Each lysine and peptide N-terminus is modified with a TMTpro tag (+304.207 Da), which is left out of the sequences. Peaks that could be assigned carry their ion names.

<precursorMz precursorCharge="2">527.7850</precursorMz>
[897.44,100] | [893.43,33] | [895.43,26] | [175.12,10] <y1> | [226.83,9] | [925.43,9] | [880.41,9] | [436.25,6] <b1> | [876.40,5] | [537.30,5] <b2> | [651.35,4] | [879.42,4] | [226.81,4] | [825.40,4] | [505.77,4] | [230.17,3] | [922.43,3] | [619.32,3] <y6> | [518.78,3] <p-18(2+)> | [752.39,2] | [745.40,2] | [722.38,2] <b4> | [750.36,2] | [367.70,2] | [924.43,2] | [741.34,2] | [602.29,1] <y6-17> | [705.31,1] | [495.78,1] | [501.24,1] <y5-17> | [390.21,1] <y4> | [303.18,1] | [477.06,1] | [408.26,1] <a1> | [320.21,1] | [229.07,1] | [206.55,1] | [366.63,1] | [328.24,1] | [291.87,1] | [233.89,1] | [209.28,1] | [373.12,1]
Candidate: MTQGSAR, 0.90
Mods: only the fixed ones
Elemental formula: C36[13C]7H76N12[15N]2O14S
Calculated mass: 1053.5562 Da
Matched intensity: 12%
Backbone bonds with an ion: 5 of 6
Protein's organism: Bdellovibrio bacteriovorus
Order not shown by the fragments: S5-A6

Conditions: Biological source: Bdellovibrio bacteriovorus HD100. Conditions of this sample: strain: HD100 and K-12 MG1655; material: cell pellet; genotype: wild type; medium: Ca/HEPES buffer. The digest was prepared with trypsin. The mass spectrometer was Orbitrap Fusion Lumos.